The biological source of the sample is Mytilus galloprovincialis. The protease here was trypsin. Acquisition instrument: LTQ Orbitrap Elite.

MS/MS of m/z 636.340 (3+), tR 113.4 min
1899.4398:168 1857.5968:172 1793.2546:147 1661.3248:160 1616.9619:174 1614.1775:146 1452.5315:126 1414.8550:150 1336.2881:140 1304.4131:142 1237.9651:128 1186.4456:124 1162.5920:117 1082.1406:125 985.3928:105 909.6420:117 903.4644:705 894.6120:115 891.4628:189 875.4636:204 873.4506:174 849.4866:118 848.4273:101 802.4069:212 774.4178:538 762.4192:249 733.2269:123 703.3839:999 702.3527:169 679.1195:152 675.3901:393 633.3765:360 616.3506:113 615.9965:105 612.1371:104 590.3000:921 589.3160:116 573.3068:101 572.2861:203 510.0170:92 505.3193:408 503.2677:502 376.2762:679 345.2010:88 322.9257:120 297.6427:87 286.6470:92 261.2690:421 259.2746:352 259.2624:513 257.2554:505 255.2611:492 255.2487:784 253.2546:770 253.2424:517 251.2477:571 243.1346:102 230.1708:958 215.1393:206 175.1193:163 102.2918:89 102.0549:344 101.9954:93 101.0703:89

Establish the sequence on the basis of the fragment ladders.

Given a precursor m/z of 636.340 and a charge of 3+, the neutral mass equals 1905.998 Da.

y-ion series, C-terminus onward, starting at 19.018 (water plus a proton):
y1 376.2762: +357.2584 = K(+229.16)
y2 505.3193: +129.0431 = E
y3 633.3765: +128.0572 = Q
y4 762.4192: +129.0427 = E
y5 891.4628: +129.0436 = E
Delta (MH+ - last y): 1015.54 = a gap, not read here

b ions in order from the N-terminus, measured from a proton (1.007):
b? 503.2677: +502.2604 = perhaps C(+57.02) + L/I, or S + W, after taking off the terminal +229.16 (order unknown)
b? 590.3000: +87.0323 = S
b? 703.3839: +113.0839 = L/I
b? 774.4178: +71.0339 = A
b? 903.4644: +129.0466 = E

Given the precursor mass, the b ion at 903.4644 and the y ion at 891.4628 break bonds that are 113.09 apart: L/I

What the steps support is {502.2604}SLAELEEQEK[TMT6plex]; they leave the rest open. Each L may be isoleucine.

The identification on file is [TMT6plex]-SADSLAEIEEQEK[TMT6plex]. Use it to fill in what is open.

- [TMT6plex]-SAD: calculated 502.259, observed 502.2604
The whole peptide comes to 1905.994 Da, against 1905.998 measured.

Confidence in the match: secure
Explained peaks:
376.2762 y1 +K[TMT6plex]
505.3193 y2 +E
633.3765 y3 +Q
762.4192 y4 +E
891.4628 y5 +E
503.2677 b3 +[TMT6plex]-SAD
590.3000 b4 +S
703.3839 b5 +L
774.4178 b6 +A
903.4644 b7 +E
616.3506 y3-NH3
873.4506 y5-H2O
572.2861 b4-H2O
675.3901 a5
875.4636 a7
101.0703 immonium Q
102.0549 immonium E
230.1708 whole tag